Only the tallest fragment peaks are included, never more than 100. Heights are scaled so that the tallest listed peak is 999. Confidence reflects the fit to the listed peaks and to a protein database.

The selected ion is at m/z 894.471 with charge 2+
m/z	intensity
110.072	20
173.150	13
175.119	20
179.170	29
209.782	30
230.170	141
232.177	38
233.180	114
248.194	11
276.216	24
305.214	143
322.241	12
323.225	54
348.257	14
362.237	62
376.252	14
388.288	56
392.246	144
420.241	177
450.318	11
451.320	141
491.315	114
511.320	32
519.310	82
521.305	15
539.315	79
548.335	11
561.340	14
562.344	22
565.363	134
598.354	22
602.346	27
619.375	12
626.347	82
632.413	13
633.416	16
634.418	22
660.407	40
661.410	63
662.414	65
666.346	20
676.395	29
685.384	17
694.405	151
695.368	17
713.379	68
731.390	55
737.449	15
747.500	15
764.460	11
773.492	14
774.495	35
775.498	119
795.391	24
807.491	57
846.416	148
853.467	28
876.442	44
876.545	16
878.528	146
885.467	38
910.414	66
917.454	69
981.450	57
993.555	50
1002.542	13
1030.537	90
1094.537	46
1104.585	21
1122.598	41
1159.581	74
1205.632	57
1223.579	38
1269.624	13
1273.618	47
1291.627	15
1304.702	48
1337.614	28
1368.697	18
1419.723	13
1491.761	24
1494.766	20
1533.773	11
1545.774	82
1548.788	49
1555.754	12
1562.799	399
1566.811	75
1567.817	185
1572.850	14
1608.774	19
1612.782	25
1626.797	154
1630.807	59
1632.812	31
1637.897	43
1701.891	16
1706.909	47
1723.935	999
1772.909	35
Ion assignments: 451.32 y1, 565.36 y2, 694.41 y3, 807.49 y4, 878.53 y5, 993.56 y6, 1122.60 y7, 1269.62 y8, 1368.70 y9, 420.24 b1, 519.31 b2, 666.35 b3, 795.39 b4, 910.41 b5, 981.45 b6, 1094.54 b7, 1223.58 b8, 1337.61 b9, 548.34 y2-NH3, 676.40 y3-H2O, 1104.59 y7-H2O, 1205.63 y8-CH4SO, 1304.70 y9-CH4SO, 602.35 b3-CH4SO, 731.39 b4-CH4SO, 846.42 b5-CH4SO, 917.45 b6-CH4SO, 1030.54 b7-CH4SO, 1159.58 b8-CH4SO, 1273.62 b9-CH4SO, 392.25 a1, 491.32 a2, 885.47 precursor-H2O++, 305.21 tag ion
Proposed sequence: (+304.21)-DVM(+15.99)EDAIENK(+304.21)
Posterior probability: 0.99
Elemental formula: C63[13C]14H128N14[15N]4O27S; Theoretical neutral mass: 1786.9268 Da; Intensity explained: 38%; Species: Python bivittatus

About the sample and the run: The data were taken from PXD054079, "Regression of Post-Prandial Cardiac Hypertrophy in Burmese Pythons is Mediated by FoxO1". This sample is of Python bivittatus origin. Conditions of this sample: material: heart ventricle tissue; mixed: pooled feeding timepoints (TMT multiplex). The peptides come from proteins digested with trypsin. The experiment used Q Exactive HF-X as its mass spectrometer. These are deconvoluted peaks, so an ion of higher charge, the precursor included, can appear at its 1+ m/z.